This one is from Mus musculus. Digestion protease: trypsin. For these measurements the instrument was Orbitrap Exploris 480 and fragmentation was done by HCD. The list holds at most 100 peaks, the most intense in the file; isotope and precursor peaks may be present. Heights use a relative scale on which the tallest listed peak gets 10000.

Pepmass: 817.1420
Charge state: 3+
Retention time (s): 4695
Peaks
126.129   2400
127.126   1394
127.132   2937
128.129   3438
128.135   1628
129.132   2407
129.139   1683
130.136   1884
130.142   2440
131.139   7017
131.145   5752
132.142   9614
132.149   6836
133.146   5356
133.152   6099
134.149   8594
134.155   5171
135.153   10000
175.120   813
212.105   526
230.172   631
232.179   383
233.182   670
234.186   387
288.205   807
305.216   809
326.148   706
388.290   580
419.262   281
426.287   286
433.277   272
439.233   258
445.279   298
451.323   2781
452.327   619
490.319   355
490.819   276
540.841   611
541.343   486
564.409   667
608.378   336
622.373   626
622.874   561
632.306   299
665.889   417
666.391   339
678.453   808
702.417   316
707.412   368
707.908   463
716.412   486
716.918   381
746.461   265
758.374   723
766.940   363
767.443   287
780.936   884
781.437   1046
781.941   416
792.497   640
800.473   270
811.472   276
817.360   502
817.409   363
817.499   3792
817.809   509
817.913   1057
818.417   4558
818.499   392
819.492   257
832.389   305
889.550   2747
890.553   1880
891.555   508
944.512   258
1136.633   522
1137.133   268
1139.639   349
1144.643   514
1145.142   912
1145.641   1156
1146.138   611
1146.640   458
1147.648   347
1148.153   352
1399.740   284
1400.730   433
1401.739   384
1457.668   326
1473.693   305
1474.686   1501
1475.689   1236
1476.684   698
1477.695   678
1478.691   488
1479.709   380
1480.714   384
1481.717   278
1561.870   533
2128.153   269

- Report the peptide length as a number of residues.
  Residue count: 13.

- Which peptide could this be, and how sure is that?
  (+304.21)-NK(+304.21)QTYSTEPNNLK(+304.21), probability 99%

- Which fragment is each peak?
  126.129 = tag reporter; 127.126 = tag reporter; 127.132 = tag reporter; 128.129 = tag reporter; 128.135 = tag reporter; 129.132 = tag reporter; 129.139 = tag reporter; 130.136 = tag reporter; 130.142 = tag reporter; 131.139 = tag reporter; 131.145 = tag reporter; 132.142 = tag reporter; 132.149 = tag reporter; 133.146 = tag reporter; 133.152 = tag reporter; 134.149 = tag reporter; 134.155 = tag reporter; 135.153 = tag reporter; 305.216 = whole tag; 326.148 = PNN internal; 419.262 = b1; 426.287 = b2²⁺; 439.233 = PNNL internal; 445.279 = y5²⁺; 451.323 = y1; 452.327 = y1+i; 490.319 = b3²⁺; 490.819 = b3²⁺+i; 540.841 = b4²⁺; 541.343 = b4²⁺+i; 564.409 = y2; 622.373 = b5²⁺; 622.874 = b5²⁺+i; 665.889 = b6²⁺; 666.391 = b6²⁺+i; 678.453 = y3; 707.412 = b7-H2O²⁺; 707.908 = b7-NH3²⁺; 716.412 = b7²⁺; 716.918 = b7²⁺+i; 780.936 = b8²⁺; 781.437 = b8²⁺+i; 781.941 = b8²⁺+2i; 792.497 = y4; 811.472 = prec-NH3³⁺; 889.550 = y5; 890.553 = y5+i; 891.555 = y5+2i

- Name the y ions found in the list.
  y1, y2, y3, y4 and y5.

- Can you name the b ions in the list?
  b1, b2, b3, b4, b5, b6, b7 and b8.

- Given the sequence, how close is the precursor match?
  +10.1 ppm, based on a calculated m/z of 817.1338.